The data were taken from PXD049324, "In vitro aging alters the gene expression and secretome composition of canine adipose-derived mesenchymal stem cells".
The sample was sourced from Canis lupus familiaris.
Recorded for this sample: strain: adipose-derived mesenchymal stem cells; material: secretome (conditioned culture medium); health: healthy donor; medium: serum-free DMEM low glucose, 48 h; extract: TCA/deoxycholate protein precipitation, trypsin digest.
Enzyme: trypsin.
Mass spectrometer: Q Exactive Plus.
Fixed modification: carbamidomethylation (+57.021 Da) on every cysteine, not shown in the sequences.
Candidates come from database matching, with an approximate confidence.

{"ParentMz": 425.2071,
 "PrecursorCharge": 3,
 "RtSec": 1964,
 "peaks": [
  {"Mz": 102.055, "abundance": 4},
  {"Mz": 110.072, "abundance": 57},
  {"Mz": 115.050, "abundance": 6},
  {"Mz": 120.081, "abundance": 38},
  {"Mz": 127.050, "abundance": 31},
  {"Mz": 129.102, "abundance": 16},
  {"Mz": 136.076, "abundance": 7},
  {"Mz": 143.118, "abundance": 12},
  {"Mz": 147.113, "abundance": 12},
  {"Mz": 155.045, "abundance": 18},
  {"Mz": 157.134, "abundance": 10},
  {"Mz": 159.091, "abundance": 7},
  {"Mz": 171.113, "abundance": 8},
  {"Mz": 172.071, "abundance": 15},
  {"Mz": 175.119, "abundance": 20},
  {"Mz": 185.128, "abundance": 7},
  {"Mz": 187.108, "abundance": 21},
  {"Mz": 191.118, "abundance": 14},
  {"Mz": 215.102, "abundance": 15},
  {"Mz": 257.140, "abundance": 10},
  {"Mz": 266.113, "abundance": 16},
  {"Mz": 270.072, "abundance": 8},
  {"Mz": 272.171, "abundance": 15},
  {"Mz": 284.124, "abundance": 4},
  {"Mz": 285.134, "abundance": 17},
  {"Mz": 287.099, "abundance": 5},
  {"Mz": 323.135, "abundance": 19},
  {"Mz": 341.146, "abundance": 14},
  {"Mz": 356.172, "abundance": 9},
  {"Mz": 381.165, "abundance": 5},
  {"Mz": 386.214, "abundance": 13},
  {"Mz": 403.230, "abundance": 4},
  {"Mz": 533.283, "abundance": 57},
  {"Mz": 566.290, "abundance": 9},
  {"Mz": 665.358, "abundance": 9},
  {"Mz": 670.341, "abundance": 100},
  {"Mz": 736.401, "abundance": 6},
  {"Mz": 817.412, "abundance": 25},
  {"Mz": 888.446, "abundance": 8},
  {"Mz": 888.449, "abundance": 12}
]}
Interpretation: GNDVAFHFNPR
Reliability: 99%
Theoretical neutral mass: 1272.6000 Da
Precursor mass error: -0.4 ppm
Intensity explained: 70%
Cleavages seen: 9 of 10
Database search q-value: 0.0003
Observed mass: 1272.599 Da
Stretches of unproven order: G1-N2
Peak assignments: 110.072 [immonium H] | 120.081 [immonium F] | 143.118 [internal-VA-CO] | 155.045 [b2-NH3] | 171.113 [internal-VA] | 172.071 [b2] | 175.119 [y1] | 187.108 [internal-DV-CO] | 215.102 [internal-DV] | 257.140 [internal-FH-CO] | 270.072 [b3-NH3] | 272.171 [y2] | 285.134 [internal-FH] | 287.099 [b3] | 356.172 [internal-AFH] | 386.214 [y3] | 533.283 [y4] | 670.341 [y5] | 817.412 [y6] | 888.449 [y7]